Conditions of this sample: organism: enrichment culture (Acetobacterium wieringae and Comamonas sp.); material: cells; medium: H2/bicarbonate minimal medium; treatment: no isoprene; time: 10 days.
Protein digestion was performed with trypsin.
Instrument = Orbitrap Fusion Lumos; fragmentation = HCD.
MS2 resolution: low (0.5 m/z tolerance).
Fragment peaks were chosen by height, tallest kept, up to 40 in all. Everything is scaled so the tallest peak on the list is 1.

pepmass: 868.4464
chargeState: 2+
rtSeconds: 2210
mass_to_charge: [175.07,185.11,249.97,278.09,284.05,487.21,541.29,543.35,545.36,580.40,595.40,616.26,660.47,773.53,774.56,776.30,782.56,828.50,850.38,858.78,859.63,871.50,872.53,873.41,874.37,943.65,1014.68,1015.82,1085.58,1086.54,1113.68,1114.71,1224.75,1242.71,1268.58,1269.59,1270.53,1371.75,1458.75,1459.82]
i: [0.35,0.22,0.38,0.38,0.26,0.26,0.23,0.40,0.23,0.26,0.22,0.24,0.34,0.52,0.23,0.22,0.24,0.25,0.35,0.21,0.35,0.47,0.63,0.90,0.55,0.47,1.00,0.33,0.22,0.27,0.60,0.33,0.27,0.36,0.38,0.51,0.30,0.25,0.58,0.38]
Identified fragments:
- y1, 175.07
- a2, 249.97
- b2, 278.09
- y4, 545.36
- a5, 595.40
- y5, 660.47
- y6, 773.53
- y6 isotope, 774.56
- b7-NH3, 776.30
- p-H2O²⁺, 859.63
- y7, 872.53
- y8, 943.65
- y9, 1014.68
- y9 isotope, 1015.82
- y10, 1113.68
- y10 isotope, 1114.71
- y11-H2O, 1224.75
- y11, 1242.71
- y12, 1371.75
- y13, 1458.75
- y13 isotope, 1459.82
First choice: NYSEEVAAVIDKEIR, very strong
Calculated mass: 1734.8788 Da
Precursor neutral mass: 1734.878 Da
Stretches of unproven order: N1-Y2, K12-I14